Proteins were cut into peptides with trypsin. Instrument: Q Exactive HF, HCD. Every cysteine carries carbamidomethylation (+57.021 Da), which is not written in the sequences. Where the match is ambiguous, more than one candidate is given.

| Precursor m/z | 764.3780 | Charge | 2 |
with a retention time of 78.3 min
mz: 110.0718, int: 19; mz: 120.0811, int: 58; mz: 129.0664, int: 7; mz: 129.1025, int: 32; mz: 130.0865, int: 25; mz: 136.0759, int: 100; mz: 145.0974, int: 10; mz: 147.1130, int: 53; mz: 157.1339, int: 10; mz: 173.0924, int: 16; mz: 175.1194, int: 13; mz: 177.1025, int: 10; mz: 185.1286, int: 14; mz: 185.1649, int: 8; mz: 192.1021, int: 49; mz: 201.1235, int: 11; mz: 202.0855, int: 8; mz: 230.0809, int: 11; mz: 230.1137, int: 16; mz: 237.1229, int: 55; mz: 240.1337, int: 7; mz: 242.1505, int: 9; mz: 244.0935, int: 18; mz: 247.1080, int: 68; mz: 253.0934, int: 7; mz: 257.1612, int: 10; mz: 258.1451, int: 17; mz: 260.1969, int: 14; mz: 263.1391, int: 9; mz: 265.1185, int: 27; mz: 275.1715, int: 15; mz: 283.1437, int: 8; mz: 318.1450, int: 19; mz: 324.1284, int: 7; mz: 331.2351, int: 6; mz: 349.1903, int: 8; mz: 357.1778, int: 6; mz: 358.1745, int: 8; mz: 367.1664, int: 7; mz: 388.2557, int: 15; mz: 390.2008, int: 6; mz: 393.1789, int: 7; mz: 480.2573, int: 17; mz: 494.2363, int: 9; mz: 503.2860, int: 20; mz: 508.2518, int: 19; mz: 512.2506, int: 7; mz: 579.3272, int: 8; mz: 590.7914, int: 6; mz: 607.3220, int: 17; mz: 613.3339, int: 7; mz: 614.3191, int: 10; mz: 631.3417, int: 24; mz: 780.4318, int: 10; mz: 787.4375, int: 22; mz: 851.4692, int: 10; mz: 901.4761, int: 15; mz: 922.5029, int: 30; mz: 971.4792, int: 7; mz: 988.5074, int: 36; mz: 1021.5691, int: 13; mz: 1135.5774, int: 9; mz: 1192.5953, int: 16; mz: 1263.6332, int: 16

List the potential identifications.
YTAGFSNGVQDLQK
Est. probability: 0.99

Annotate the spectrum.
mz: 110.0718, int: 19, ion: n/a; mz: 120.0811, int: 58, ion: Imm-F; mz: 129.0664, int: 7, ion: internal AG; mz: 129.1025, int: 32, ion: y1-18; mz: 130.0865, int: 25, ion: y1-17; mz: 136.0759, int: 100, ion: Imm-Y; mz: 145.0974, int: 10, ion: internal TA-28; mz: 147.1130, int: 53, ion: y1; mz: 157.1339, int: 10, ion: n/a; mz: 173.0924, int: 16, ion: internal TA; mz: 175.1194, int: 13, ion: n/a; mz: 177.1025, int: 10, ion: n/a; mz: 185.1286, int: 14, ion: n/a; mz: 185.1649, int: 8, ion: n/a; mz: 192.1021, int: 49, ion: n/a; mz: 201.1235, int: 11, ion: n/a; mz: 202.0855, int: 8, ion: n/a; mz: 230.0809, int: 11, ion: n/a; mz: 230.1137, int: 16, ion: internal TAG; mz: 237.1229, int: 55, ion: a2; mz: 240.1337, int: 7, ion: n/a; mz: 242.1505, int: 9, ion: internal LQ; mz: 244.0935, int: 18, ion: internal QD; mz: 247.1080, int: 68, ion: b2-18; mz: 253.0934, int: 7, ion: n/a; mz: 257.1612, int: 10, ion: y2-18; mz: 258.1451, int: 17, ion: y2-17; mz: 260.1969, int: 14, ion: n/a; mz: 263.1391, int: 9, ion: n/a; mz: 265.1185, int: 27, ion: b2; mz: 275.1715, int: 15, ion: y2; mz: 283.1437, int: 8, ion: n/a; mz: 318.1450, int: 19, ion: b3-18; mz: 324.1284, int: 7, ion: n/a; mz: 331.2351, int: 6, ion: n/a; mz: 349.1903, int: 8, ion: n/a; mz: 357.1778, int: 6, ion: internal QDL; mz: 358.1745, int: 8, ion: internal SNGV; mz: 367.1664, int: 7, ion: n/a; mz: 388.2557, int: 15, ion: y3; mz: 390.2008, int: 6, ion: n/a; mz: 393.1789, int: 7, ion: b4; mz: 480.2573, int: 17, ion: n/a; mz: 494.2363, int: 9, ion: n/a; mz: 503.2860, int: 20, ion: y4; mz: 508.2518, int: 19, ion: n/a; mz: 512.2506, int: 7, ion: n/a; mz: 579.3272, int: 8, ion: n/a; mz: 590.7914, int: 6, ion: n/a; mz: 607.3220, int: 17, ion: n/a; mz: 613.3339, int: 7, ion: y5-18; mz: 614.3191, int: 10, ion: y5-17; mz: 631.3417, int: 24, ion: y5; mz: 780.4318, int: 10, ion: n/a; mz: 787.4375, int: 22, ion: y7; mz: 851.4692, int: 10, ion: n/a; mz: 901.4761, int: 15, ion: y8; mz: 922.5029, int: 30, ion: n/a; mz: 971.4792, int: 7, ion: y9-17; mz: 988.5074, int: 36, ion: y9; mz: 1021.5691, int: 13, ion: n/a; mz: 1135.5774, int: 9, ion: y10; mz: 1192.5953, int: 16, ion: y11; mz: 1263.6332, int: 16, ion: y12
Another precursor seems to contribute: LAADHVAAGSFGTAIK (2+), giving b2 185.13, y2 260.20, y3 331.24, b5 508.25, b6 607.32, y9 851.47, y10 922.50, y11 1021.57